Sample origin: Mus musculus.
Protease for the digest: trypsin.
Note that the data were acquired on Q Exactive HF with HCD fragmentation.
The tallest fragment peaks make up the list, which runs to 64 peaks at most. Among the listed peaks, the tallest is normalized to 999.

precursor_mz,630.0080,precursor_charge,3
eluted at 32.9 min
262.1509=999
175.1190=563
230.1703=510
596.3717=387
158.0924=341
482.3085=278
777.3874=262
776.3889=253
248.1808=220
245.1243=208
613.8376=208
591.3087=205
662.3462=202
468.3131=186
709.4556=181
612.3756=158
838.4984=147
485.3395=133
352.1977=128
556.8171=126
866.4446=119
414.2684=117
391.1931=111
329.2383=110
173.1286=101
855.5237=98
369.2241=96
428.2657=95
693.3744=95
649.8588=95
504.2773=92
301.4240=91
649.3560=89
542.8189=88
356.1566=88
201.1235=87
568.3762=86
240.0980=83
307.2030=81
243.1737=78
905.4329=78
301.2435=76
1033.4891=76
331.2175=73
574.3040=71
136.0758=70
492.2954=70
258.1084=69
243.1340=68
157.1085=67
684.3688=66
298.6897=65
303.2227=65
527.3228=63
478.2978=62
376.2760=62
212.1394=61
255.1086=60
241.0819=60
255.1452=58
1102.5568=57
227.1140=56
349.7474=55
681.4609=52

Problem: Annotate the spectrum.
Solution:
ion	m/z
y1+	175.1190
y2+	262.1509
y3+	391.1931
y4+	504.2773
y5+	591.3087
y6+	662.3462
y7+	776.3889
y8+	905.4329
y9+	1033.4891
b1+	329.2383
b2+	485.3395
b2++	243.1737
b3++	307.2030
b5+	855.5237
b5++	428.2657
b6++	492.2954
b7++	556.8171
b8++	613.8376
b9++	649.3560
y1-H2O+	157.1085
y1-NH3+	158.0924
y2-NH3+	245.1243
b2-NH3+	468.3131
b3-NH3+	596.3717
b3-NH3++	298.6897
b4-NH3+	709.4556
b5-NH3+	838.4984
a1+	301.2435
internal SL-CO	173.1286
internal SL	201.1235
internal EQ-H2O	240.0980
internal LE	243.1340
internal EQ	258.1084
intact tag	230.1703
b9++ iso1	649.8588

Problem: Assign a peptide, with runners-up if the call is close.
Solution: [TMT6plex]-VRQLEQENASLESR
How sure: almost certain

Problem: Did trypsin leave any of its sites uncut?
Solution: 1 found, after R2.